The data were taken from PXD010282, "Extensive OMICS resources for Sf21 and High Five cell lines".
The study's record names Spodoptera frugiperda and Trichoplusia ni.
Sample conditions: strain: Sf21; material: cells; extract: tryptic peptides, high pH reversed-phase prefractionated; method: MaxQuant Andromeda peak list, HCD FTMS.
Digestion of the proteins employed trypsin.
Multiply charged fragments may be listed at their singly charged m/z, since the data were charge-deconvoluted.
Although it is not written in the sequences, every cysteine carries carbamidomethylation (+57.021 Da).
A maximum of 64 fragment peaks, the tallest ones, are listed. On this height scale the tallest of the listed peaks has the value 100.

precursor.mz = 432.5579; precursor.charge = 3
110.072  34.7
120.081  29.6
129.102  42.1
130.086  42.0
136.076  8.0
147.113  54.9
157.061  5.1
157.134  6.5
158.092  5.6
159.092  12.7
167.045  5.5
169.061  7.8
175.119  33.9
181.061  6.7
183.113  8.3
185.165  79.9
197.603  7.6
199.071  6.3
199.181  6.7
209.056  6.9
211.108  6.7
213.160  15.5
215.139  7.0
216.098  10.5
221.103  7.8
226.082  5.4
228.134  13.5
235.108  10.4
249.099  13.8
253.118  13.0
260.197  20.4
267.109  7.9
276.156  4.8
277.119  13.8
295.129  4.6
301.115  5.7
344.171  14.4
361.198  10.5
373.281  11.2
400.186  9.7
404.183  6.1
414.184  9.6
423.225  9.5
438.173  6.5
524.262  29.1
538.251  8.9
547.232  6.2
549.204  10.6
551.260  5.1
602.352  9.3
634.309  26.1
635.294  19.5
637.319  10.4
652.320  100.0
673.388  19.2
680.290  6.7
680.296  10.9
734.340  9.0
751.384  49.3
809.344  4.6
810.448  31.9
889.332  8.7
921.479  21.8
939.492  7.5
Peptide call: NELEHANDLLK
Probability: 95%
PTMs: none
Explained intensity: 31%
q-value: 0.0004
Observed mass: 1294.652 Da
Assignments: 147.113 (y1), 260.197 (y2), 373.281 (y3), 602.352 (y5), 673.388 (y6), 810.448 (y7), 939.492 (y8), 129.102 (y1-H2O), 130.086 (y1-NH3), 921.479 (y8-H2O), 226.082 (b2-H2O), 216.098 (a2), 301.115 (internal AND), 438.173 (internal HAND), 110.072 (imm. H)